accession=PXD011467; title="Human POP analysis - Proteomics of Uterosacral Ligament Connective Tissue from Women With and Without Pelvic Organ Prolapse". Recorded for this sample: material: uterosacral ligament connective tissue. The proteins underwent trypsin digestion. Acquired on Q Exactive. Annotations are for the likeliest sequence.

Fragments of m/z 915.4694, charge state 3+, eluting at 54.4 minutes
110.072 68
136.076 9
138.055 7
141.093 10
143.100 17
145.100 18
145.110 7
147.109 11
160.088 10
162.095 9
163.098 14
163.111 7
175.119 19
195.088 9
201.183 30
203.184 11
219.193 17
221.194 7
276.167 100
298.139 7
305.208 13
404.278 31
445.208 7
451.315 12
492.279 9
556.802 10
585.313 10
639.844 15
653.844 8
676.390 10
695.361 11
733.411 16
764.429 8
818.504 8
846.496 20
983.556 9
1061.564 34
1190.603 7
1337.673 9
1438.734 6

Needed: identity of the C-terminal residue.
R, that is, arginine.

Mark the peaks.
* 110.072 = Imm-H
* 175.119 = y1
* 195.088 = GH internal
* 276.167 = y2
* 298.139 = EPA internal
* 404.278 = b1
* 445.208 = FEPA internal
* 492.279 = b7(2+)
* 556.802 = b8(2+)
* 585.313 = b9(2+)
* 653.844 = b10(2+)
* 676.390 = b4
* 695.361 = b11-18(2+)
* 733.411 = b5
* 764.429 = y6
* 818.504 = a6
* 846.496 = b6
* 983.556 = b7
* 1061.564 = y9
* 1190.603 = y10
* 1337.673 = y11
* 1438.734 = y12

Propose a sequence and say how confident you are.
* (itraq8)-VSGQGLHEGHTFEPAEFIIDTR	firm

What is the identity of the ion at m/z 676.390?
m/z 676.390 represents b4, namely the first 4 residues (VSGQ), charge 1+.